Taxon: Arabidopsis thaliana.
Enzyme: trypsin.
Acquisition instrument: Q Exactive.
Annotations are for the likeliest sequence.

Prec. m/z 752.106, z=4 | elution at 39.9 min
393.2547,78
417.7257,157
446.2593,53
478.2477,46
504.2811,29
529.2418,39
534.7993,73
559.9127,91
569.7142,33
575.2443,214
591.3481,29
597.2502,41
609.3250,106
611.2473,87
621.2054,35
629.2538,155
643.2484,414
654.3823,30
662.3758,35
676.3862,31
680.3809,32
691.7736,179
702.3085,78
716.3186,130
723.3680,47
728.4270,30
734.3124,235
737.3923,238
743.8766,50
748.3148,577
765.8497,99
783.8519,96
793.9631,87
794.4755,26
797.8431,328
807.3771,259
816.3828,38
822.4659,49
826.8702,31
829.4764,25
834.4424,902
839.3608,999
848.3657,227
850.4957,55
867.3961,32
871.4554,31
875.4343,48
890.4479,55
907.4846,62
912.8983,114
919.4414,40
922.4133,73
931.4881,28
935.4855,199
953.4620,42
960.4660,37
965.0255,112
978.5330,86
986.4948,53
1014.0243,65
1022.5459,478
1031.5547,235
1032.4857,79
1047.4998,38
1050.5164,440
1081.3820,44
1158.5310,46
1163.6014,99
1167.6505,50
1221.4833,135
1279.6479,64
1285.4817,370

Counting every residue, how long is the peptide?
26 residues.

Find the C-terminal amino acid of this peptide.
K = lysine.

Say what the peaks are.
mz,ion
417.7257,y8++
446.2593,y4
569.7142,b9++
609.3250,y5
621.2054,b4
643.2484,b10++
691.7736,b11++
737.3923,y7
748.3148,b12++
797.8431,b13++
834.4424,y8
839.3608,b14-H2O++
848.3657,b14++
912.8983,b15-H2O++
935.4855,y9
953.4620,y25+++
1022.5459,y19-H2O++
1031.5547,y19++
1032.4857,y10-H2O
1050.5164,y10
1081.3820,b8
1163.6014,y11
1221.4833,b10-CH4SO
1285.4817,b10

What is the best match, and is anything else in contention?
M(+15.99)M(+15.99)YYADHHGFPIVTFIDTPGAYADLK, 99%

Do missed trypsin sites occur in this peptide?
Zero.

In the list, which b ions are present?
b4, b8, b9, b10, b11, b12, b13 and b14.